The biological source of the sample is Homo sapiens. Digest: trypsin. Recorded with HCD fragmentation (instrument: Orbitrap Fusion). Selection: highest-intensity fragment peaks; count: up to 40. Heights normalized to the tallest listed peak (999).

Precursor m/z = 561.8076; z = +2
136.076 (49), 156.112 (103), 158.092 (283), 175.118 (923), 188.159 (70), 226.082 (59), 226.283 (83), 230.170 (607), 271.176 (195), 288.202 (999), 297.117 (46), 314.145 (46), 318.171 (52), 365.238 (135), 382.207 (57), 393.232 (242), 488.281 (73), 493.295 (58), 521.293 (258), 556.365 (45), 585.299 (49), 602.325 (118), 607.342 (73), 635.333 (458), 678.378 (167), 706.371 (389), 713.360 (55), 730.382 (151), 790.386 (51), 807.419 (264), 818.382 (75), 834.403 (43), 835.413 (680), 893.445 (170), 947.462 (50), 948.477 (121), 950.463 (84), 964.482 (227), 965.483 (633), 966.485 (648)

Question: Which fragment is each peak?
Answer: 175.118 y1 +R | 288.202 y2 +L | 488.281 y4 +AE | 602.325 y5 +N | 730.382 y6 +Q | 393.232 b1 +(tmt)-Y | 521.293 b2 +Q | 635.333 b3 +N | 706.371 b4 +A | 835.413 b5 +E | 158.092 y1-NH3 | 271.176 y2-NH3 | 585.299 y5-NH3 | 713.360 y6-NH3 | 818.382 b5-NH3 | 365.238 a1 | 493.295 a2 | 607.342 a3 | 678.378 a4 | 807.419 a5 | 314.145 internal-QNA | 136.076 immonium Y | 230.170 cleaved tag

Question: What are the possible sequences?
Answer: (tmt)-YQNAELR, firm, 99%

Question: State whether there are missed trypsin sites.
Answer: No site was missed.